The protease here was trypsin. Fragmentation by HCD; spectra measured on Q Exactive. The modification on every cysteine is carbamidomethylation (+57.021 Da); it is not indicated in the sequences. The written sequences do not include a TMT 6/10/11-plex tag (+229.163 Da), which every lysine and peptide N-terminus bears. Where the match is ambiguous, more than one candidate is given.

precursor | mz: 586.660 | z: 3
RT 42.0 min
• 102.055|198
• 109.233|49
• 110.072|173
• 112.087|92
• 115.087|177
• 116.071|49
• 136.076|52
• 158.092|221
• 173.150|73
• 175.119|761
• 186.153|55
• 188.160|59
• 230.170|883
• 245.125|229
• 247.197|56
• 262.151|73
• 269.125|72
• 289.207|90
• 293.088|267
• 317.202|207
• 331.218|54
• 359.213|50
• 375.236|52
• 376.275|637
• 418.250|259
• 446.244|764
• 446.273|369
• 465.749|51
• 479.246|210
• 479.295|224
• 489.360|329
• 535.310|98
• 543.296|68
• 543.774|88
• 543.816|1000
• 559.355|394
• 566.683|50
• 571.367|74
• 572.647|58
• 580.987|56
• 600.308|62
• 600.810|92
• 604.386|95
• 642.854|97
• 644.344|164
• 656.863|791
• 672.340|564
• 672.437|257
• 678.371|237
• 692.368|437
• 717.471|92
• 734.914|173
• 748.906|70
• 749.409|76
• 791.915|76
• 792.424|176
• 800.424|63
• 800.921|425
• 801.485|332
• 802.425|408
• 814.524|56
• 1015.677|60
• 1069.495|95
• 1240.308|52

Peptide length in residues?
Residue count: 13.

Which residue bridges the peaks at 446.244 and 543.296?
The residue matching the gap of 97.052 is proline (P), residue mass 97.053.

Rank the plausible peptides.
- SEPEERELLALSR (prob. 99%)

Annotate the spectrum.
175.119 [y1 +R], 262.151 [y2 +S], 375.236 [y3 +L], 446.273 [y4 +A], 559.355 [y5 +L], 672.437 [y6 +L], 801.485 [y7 +E], 479.295 [y8²⁺ +R], 543.816 [y9²⁺ +E], 317.202 [b1 +S], 446.244 [b2 +E], 543.296 [b3 +P], 672.340 [b4 +E], 479.246 [b6²⁺ +ER], 600.308 [b8²⁺ +EL], 692.368 [b10²⁺ +LA], 748.906 [b11²⁺ +L], 792.424 [b12²⁺ +S], 158.092 [y1-NH3], 245.125 [y2-NH3], 535.310 [y9-NH3²⁺], 1069.495 [b7-NH3], 289.207 [a1], 418.250 [a2], 644.344 [a4], 580.987 [parent-NH3³⁺], 102.055 [imm(E)], 112.087 [imm(R-NH3)], 230.170 [cleaved tag], 749.409 [b11²⁺ isotope]